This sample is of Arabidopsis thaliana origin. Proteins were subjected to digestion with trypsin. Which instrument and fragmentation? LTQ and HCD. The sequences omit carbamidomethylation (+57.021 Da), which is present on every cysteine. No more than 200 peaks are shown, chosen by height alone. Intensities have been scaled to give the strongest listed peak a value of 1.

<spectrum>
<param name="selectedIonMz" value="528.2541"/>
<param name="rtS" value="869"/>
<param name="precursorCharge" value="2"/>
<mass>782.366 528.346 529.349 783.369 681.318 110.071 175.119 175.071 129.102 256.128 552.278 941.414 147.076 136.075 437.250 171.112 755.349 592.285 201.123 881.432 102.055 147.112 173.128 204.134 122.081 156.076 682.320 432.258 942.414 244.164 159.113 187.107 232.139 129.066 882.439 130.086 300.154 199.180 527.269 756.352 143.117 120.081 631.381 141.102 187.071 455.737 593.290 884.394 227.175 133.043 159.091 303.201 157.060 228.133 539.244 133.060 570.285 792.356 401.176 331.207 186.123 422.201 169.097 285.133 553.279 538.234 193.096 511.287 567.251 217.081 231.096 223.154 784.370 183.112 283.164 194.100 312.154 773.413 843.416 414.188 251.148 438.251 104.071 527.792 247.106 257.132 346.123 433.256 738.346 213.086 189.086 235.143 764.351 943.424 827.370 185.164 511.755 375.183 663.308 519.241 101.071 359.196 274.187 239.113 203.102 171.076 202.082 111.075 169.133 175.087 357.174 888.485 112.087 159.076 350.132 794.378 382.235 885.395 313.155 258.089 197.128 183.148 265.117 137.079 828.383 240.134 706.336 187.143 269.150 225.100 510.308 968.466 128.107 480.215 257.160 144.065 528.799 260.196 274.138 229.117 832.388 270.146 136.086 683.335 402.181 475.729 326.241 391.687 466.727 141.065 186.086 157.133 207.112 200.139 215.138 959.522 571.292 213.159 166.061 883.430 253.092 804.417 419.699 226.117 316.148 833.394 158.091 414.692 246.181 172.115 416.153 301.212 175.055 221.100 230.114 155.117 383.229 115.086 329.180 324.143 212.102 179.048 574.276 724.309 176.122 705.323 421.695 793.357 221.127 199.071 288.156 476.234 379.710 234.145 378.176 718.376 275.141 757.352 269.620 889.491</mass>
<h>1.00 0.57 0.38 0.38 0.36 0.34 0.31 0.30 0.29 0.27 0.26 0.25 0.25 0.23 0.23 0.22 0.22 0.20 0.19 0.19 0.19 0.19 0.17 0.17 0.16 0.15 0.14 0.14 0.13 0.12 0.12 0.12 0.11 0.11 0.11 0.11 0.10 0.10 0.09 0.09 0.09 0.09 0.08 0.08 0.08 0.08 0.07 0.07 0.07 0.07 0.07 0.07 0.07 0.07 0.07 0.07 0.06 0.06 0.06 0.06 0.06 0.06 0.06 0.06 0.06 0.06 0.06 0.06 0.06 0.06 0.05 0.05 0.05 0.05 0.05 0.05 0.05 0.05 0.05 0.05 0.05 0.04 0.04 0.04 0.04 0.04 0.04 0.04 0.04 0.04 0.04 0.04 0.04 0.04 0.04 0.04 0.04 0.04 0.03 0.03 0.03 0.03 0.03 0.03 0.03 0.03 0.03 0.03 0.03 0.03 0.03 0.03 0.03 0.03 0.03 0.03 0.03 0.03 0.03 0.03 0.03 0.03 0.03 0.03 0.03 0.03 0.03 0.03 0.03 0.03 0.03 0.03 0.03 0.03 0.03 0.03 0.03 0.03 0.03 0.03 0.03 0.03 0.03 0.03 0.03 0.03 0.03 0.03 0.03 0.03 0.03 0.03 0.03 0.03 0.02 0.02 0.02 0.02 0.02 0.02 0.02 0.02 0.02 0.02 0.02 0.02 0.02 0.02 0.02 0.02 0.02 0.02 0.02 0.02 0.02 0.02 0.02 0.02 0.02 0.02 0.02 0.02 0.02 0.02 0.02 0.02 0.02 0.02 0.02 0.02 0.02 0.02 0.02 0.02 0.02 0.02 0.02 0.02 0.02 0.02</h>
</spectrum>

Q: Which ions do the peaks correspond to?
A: y1+ = 175.119; y2+ = 274.187; y3+ = 437.250; y4+ = 552.278; y5+ = 681.318; y6+ = 782.366; y6++ = 391.687; y7+ = 881.432; y8+ = 968.466; b2+ = 175.071; b3+ = 274.138; b4+ = 375.183; y1-NH3+ = 158.091; y2-NH3+ = 257.160; y5-H2O+ = 663.308; y6-H2O+ = 764.351; y8-H2O++ = 475.729; b2-H2O+ = 157.060; b3-H2O+ = 256.128; b4-H2O+ = 357.174; a2+ = 147.076; int(SVT-H2O) = 270.146; int(SVT) = 288.156; int(TED) = 346.123; immonium E = 102.055; immonium R-NH3 = 112.087; immonium Y = 136.075; immonium Y 13C = 137.079; y1+ 13C = 176.122; b3-H2O+ 13C = 257.132; y3+ 13C = 438.251; y8-H2O++ 13C = 476.234; y4+ 13C = 553.279; y5+ 13C = 682.320; y6+ 13C = 783.369; y6+ 13C2 = 784.370; y7+ 13C = 882.439

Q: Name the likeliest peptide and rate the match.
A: SSVTEDYVR, 0.99

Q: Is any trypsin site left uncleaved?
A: None present.